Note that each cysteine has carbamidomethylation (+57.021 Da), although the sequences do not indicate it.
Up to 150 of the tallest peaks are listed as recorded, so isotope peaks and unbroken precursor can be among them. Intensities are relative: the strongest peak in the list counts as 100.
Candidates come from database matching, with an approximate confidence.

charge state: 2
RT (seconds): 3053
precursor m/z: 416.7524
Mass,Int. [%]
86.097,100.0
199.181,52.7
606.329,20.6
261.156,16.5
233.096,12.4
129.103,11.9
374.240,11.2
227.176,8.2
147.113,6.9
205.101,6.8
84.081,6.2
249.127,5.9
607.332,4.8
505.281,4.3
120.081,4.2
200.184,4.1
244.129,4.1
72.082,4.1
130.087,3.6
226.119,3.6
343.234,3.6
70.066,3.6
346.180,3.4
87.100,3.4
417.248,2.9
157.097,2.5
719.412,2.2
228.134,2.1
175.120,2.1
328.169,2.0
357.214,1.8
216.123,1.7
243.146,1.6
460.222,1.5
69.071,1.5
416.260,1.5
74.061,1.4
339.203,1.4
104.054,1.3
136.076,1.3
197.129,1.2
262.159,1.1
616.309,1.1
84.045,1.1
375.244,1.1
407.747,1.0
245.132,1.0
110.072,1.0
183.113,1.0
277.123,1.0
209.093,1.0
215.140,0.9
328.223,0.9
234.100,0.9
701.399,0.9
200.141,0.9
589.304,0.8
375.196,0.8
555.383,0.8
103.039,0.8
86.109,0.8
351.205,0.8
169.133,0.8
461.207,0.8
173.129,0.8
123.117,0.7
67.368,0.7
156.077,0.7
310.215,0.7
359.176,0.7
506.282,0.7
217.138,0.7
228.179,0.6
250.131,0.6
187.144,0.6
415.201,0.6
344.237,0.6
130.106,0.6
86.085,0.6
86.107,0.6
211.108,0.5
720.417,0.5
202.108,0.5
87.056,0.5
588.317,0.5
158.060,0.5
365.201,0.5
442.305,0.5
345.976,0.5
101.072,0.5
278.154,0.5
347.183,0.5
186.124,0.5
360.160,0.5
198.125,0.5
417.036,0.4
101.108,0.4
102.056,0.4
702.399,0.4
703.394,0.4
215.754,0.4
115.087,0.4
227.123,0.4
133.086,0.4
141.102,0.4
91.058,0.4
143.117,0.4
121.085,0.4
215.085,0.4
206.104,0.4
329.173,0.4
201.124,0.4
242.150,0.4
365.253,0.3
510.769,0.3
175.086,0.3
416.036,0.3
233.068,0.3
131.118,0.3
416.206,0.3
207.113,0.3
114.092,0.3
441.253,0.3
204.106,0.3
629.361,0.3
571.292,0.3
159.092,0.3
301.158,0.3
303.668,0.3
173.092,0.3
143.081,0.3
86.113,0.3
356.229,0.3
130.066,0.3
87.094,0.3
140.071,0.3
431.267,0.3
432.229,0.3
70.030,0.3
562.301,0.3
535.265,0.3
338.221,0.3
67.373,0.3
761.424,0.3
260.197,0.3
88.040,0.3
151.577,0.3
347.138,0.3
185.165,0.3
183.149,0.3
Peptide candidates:
1) LITMLNK	very high, 99%
Modifications: none
Share of listed intensity explained: 80%
Cleavages seen: 6 of 6
Observed mass: 831.490 Da
Peak annotations:
mz,ion
147.113,y1
261.156,y2
374.240,y3
505.281,y4
606.329,y5
303.668,y5 2+
719.412,y6
227.176,b2
328.223,b3
129.103,y1-H2O
130.087,y1-NH3
243.146,y2-H2O
244.129,y2-NH3
356.229,y3-H2O
357.214,y3-NH3
588.317,y5-H2O
589.304,y5-NH3
701.399,y6-H2O
351.205,y6-H2O 2+
310.215,b3-H2O
441.253,b4-H2O
199.181,a2
407.747,parent-H2O 2+
187.144,int(IT-CO)
197.129,int(IT-H2O)
200.141,int(LN-CO)
205.101,int(TM-CO)
215.085,int(TM-H2O)
215.140,int(IT)
217.138,int(ML-CO)
228.134,int(LN)
233.096,int(TM)
245.132,int(ML)
328.169,int(ITM-H2O)
346.180,int(ITM)
359.176,int(MLN)
460.222,int(TMLN)
74.061,immonium T
84.081,immonium K-NH3
86.097,immonium L/I
87.056,immonium N
101.108,immonium K
104.054,immonium M
130.106,y1-H2O iso1
200.184,a2 iso1
206.104,int(TM-CO) iso1
228.179,b2 iso1
234.100,int(TM) iso1
262.159,y2 iso1
329.173,int(ITM-H2O) iso1
347.183,int(ITM) iso1
375.244,y3 iso1
506.282,y4 iso1
607.332,y5 iso1
702.399,y6-H2O iso1
720.417,y6 iso1

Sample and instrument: organism=Segatella baroniae B14. Conditions of this sample: strain: B14; material: cells; medium: M2-B. Digestion of the proteins employed trypsin. MS instrument: Q Exactive HF | fragmentation: HCD.